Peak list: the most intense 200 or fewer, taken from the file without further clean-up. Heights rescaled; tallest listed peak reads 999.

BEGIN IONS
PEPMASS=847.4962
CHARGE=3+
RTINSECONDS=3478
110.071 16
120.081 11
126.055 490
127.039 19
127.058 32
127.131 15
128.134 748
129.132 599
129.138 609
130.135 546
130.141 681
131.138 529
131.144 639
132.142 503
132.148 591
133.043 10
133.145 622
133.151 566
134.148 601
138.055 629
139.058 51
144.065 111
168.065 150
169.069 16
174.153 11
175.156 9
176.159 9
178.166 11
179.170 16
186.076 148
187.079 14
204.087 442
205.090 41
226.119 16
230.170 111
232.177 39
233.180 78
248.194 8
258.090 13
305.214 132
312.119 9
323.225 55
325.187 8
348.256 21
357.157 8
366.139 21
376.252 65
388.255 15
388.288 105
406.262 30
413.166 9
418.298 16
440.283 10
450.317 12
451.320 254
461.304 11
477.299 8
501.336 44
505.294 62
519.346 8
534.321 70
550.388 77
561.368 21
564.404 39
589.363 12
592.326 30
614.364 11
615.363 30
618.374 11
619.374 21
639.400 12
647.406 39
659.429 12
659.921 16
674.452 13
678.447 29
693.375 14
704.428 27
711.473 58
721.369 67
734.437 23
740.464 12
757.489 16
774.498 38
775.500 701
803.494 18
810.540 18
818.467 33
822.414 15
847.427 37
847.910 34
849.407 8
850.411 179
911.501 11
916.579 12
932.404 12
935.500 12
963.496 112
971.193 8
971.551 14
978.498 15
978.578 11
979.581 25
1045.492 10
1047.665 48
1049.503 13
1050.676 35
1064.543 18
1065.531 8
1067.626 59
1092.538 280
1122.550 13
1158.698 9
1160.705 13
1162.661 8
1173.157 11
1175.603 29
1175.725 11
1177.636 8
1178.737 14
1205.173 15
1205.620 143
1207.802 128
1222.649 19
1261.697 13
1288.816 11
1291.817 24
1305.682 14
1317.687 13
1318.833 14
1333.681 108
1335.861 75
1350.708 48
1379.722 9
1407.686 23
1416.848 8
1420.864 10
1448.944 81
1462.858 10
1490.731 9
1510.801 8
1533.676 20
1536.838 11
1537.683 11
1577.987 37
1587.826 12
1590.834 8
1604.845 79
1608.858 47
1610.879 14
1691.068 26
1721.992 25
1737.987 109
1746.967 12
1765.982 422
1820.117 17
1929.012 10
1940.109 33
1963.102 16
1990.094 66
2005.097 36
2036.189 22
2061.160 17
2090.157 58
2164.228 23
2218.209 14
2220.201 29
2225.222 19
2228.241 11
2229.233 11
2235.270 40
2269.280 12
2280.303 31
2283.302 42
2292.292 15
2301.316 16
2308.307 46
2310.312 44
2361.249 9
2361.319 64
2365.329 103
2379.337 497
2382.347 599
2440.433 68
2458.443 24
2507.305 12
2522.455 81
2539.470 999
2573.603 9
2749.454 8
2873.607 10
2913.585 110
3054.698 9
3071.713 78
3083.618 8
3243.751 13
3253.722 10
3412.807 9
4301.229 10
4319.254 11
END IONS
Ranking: {"[TMTpro]-AESEELEIQK[TMTpro]PQVK[TMTpro]": "high, 99%"}
Precursor error: -0.4 ppm; Cleavages seen: 13 of 13; Source protein: SRC kinase signaling inhibitor 1 (Srcin1, Q9QXY2); Protein's organism: Rattus norvegicus; Order not shown by the fragments: none
Assigned peaks:
451.320 → y1 +K[TMTpro]
550.388 → y2 +V
678.447 → y3 +Q
775.500 → y4 +P
388.255 → y4^2
1207.802 → y5 +K[TMTpro]
1335.861 → y6 +Q
1448.944 → y7 +I
1577.987 → y8 +E
1691.068 → y9 +L
1820.117 → y10 +E
2036.189 → y12 +SE
376.252 → b1 +[TMTpro]-A
505.294 → b2 +E
592.326 → b3 +S
721.369 → b4 +E
850.411 → b5 +E
963.496 → b6 +L
1092.538 → b7 +E
1205.620 → b8 +I
1333.681 → b9 +Q
1765.982 → b10 +K[TMTpro]
2090.157 → b13 +PQV
757.489 → y4-H2O
1318.833 → y6-NH3
659.921 → y6-NH3^2
348.256 → a1
477.299 → a2
693.375 → a4
822.414 → a5
935.500 → a6
1064.543 → a7
1305.682 → a9
1737.987 → a10
325.187 → internal PQV
674.452 → internal IQK[TMTpro]
803.494 → internal EIQK[TMTpro]
305.214 → tag ion
127.131 → reporter
128.134 → reporter
129.132 → reporter
129.138 → reporter
130.135 → reporter
130.141 → reporter
131.138 → reporter
131.144 → reporter
132.142 → reporter
132.148 → reporter
133.145 → reporter
133.151 → reporter
134.148 → reporter

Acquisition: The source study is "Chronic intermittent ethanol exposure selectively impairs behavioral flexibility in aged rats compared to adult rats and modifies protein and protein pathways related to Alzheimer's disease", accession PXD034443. organism=Rattus norvegicus. Sample details: material: hippocampus; time: aged (70 weeks old at start); tmt mix: ethanol gavage and water gavage rats; fraction: 23. Digestion was done with trypsin. The mass spectrometer was Q Exactive HF.